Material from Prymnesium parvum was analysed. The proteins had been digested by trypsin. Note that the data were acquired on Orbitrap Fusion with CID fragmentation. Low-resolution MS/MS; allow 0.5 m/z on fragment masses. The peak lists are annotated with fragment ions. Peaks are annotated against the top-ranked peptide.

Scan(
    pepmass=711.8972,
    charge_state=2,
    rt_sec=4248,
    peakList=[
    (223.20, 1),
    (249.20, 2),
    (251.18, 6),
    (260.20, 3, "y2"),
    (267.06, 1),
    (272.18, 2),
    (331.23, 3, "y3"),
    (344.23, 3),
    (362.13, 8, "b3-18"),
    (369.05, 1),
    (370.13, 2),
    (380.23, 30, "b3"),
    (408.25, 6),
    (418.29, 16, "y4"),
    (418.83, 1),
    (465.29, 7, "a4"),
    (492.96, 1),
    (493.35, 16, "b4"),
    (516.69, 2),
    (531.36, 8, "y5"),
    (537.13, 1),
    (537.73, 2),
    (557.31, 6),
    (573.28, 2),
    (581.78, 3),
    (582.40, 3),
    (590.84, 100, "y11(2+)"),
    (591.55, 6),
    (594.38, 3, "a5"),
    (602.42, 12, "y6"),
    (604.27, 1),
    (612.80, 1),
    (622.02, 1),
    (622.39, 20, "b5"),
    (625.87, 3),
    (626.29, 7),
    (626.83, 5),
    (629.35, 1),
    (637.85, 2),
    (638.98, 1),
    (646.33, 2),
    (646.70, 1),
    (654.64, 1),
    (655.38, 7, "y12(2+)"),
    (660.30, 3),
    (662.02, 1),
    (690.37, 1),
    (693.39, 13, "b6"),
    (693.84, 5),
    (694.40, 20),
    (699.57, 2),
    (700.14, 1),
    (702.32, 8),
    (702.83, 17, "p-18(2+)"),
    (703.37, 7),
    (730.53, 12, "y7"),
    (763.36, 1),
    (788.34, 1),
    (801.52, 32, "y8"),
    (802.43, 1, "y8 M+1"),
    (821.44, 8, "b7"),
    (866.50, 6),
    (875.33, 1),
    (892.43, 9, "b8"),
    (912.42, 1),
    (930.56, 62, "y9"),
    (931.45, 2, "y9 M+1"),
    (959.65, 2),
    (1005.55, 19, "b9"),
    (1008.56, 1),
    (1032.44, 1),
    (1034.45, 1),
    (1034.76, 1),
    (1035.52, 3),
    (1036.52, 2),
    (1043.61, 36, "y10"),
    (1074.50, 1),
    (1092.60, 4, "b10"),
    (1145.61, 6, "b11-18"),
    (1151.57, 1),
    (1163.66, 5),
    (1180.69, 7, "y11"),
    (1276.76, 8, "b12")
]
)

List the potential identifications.
LEHLEAQAISALK, probability 0.99

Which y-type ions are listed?
y2, y3, y4, y5, y6, y7, y8, y9, y10, y11 and y12.

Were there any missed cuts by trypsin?
No site was missed.

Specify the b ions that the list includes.
b3, b4, b5, b6, b7, b8, b9, b10 and b12.

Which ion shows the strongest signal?
Assignment for m/z 590.84: y11(2+), i.e. the last 11 residues (HLEAQAISALK), charge 2+.